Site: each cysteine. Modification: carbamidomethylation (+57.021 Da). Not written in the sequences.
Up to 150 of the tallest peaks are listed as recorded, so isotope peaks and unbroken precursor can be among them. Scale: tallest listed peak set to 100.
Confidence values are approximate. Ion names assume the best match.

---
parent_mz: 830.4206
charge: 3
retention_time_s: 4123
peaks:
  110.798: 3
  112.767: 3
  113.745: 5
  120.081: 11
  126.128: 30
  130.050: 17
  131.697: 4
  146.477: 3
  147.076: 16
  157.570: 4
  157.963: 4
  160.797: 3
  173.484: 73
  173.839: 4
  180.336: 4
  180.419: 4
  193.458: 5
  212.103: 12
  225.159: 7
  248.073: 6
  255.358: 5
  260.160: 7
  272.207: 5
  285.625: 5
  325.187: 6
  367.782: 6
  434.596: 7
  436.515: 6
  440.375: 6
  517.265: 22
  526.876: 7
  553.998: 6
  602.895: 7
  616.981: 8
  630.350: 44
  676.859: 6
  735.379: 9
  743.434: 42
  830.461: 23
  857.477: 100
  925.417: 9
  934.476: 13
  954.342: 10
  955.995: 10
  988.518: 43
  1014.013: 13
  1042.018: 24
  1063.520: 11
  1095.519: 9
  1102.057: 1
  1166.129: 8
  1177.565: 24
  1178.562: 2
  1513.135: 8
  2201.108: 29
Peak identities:
b8: 934.476
Best candidate: VKYETELAMRQSVEN[Deamidated]DIHGLR
ID confidence: 0.20
Next best: VKYETELAMRQ[Deamidated]SVENDIHGLR, probability 0.10; LEEDINSSMTNSTAASRPPVTLR, probability 0.05; another sequence or form, probability 0.65

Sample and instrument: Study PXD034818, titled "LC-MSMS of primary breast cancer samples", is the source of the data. The sample comes from Homo sapiens. The sample: material: primary breast tumour tissue; clinical group: breast cancer; treatment: none (no chemotherapy before resection); extract: MHC class I-associated peptides. The peptides come from proteins digested with trypsin. The instrument in this experiment was Orbitrap Fusion.